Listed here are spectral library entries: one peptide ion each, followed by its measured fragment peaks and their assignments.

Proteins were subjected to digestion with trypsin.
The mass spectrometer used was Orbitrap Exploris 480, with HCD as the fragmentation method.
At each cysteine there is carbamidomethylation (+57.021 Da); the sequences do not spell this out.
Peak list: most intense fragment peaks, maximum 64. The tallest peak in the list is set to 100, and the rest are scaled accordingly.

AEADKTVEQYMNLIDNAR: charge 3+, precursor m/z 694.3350
101.071/12 imm(Q),
102.055/10 imm(E),
104.053/24 imm(M),
120.081/18,
124.039/11,
129.102/14,
136.075/70 imm(Y),
172.071/12,
173.092/28 a2,
173.128/9,
175.119/10 y1,
185.165/97,
188.037/11,
201.087/30 b2,
205.064/31,
213.159/63,
228.134/12,
235.107/10,
263.102/9,
285.155/20,
327.203/10,
360.199/18 y3,
378.129/27,
384.223/26,
422.224/20,
475.225/43 y4,
486.735/10 b9²⁺,
519.249/17,
531.259/10,
535.308/13,
588.309/71 y5,
592.783/17,
648.394/10,
701.394/31 y6,
719.430/29,
720.432/32,
747.347/9 b13²⁺,
772.381/11,
798.418/11,
815.436/75 y7,
833.518/14,
841.365/14,
844.404/14 b8,
848.426/11,
849.425/11,
889.534/55,
890.538/100,
896.428/43,
929.450/9 y8-NH3,
938.472/17,
940.963/9 y16²⁺,
946.476/36 y8,
972.462/36 b9,
1003.626/14,
1037.489/49,
1059.653/10,
1060.662/31,
1061.521/14,
1109.539/14 y9,
1135.526/21 b10,
1172.572/9,
1173.676/19,
1174.685/89,
1184.560/12
Reliability: 99%